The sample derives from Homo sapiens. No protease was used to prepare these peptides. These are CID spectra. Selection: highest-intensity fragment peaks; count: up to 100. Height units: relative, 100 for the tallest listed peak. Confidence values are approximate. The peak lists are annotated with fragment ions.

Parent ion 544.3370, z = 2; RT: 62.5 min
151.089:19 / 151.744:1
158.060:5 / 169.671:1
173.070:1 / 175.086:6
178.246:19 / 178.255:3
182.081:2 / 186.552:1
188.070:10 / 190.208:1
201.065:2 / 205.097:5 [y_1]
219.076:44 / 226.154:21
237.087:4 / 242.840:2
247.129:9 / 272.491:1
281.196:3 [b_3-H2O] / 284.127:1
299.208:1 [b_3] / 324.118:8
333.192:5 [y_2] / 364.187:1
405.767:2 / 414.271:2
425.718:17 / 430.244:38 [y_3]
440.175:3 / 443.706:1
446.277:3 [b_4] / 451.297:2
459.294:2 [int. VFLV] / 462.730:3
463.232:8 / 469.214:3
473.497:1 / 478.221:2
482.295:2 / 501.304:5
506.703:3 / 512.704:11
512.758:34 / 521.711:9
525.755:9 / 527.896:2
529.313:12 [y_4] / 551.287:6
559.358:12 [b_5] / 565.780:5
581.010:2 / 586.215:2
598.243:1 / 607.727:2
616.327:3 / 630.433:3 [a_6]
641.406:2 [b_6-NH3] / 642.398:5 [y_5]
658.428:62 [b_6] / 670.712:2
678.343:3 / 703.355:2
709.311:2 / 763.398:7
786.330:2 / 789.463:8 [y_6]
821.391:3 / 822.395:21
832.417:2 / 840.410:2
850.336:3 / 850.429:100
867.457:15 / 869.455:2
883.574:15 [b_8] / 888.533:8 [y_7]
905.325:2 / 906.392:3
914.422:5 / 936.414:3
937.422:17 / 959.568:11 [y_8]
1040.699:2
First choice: KAVFLVPKW
Estimated confidence: near certain, 99%
PTMs: none; Formula: C56H86N12O10; Theoretical neutral mass: 1086.6590 Da; Intensity explained: 28%; Bonds covered: 8 of 8; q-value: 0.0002; Protein match: Rab3 GTPase-activating protein non-catalytic subunit (RAB3GAP2, Q9H2M9); Residues: 96-104; Organism: Homo sapiens; Observed mass: 1086.659 Da; Order taken from the database: none